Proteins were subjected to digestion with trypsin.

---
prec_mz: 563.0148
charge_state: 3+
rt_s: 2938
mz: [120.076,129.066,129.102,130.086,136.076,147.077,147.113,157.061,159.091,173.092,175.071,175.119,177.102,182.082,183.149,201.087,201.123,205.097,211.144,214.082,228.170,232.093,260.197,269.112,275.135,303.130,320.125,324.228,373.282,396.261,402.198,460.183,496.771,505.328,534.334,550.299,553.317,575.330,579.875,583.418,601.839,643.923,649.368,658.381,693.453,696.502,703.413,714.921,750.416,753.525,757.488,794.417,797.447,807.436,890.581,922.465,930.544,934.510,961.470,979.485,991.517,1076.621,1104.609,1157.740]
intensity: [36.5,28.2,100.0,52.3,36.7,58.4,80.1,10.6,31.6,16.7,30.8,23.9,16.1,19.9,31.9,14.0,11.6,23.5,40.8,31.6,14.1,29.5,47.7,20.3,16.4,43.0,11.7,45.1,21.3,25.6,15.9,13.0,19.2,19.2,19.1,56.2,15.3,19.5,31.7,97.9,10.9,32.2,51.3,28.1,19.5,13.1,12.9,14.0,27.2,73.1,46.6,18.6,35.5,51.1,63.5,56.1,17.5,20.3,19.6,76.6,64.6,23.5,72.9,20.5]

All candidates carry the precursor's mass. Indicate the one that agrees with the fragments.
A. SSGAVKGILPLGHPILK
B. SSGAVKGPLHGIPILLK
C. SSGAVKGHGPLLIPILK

Selected: B, SSGAVKGPLHGIPILLK. Matched b and y fragment ions: 8 for A, 15 for B and 12 for C.

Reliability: almost certain, 99%
Fragment annotation: y1-H2O at 129.10 | y5 at 583.42 | y1 at 147.11 | y7 at 753.53 | b12 at 1104.61 | y8 at 890.58 | a2 at 147.08 | y1-NH3 at 130.09 | b14-NH3(2+) at 649.37 | y2 at 260.20 | int IPI at 324.23 | b4 at 303.13 | int PL at 211.14 | b9 at 797.45 | int PL-CO at 183.15 | b3-H2O at 214.08 | b2 at 175.07 | b3 at 232.09 | int GA at 129.07 | int KGPL at 396.26 | a12 at 1076.62 | y3 at 373.28 | y11 at 1157.74 | b10 at 934.51 | a4 at 275.14 | b5 at 402.20 | int VK at 228.17 | y6 at 696.50 | b2-H2O at 157.06